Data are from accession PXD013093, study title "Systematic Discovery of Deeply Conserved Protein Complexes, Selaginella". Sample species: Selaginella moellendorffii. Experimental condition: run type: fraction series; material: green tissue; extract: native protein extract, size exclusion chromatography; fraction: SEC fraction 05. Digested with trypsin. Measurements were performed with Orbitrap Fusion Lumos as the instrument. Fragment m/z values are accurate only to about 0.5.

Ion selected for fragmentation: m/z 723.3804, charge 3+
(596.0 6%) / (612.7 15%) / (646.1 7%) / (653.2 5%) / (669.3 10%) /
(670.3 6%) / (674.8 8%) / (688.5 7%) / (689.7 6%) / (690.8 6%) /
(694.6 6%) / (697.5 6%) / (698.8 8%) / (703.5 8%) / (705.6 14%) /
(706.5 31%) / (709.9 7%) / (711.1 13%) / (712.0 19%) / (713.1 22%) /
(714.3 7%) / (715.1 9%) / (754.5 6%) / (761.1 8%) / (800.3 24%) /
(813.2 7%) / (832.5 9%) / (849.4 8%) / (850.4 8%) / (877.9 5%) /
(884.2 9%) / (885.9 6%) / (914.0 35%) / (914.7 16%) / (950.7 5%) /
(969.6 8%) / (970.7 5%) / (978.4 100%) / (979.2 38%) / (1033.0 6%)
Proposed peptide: NVEGAVFDLPEHIATDLLSK
Est. probability: 90%
Alternative assignments: -
PTMs: none | Molecular formula: C97H154N24O32 | Calculated mass: 2167.1161 Da | Precursor mass error: +1.5 ppm | Explained intensity: 38% | Cleavages seen: 6 of 19 | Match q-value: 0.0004
What each peak is: y18(2+) = 978.4, y17(2+) = 914.0, y14(2+) = 800.3, y11(2+) = 612.7, y12(2+) = 669.3, b8 = 832.5, y15(2+) = 849.4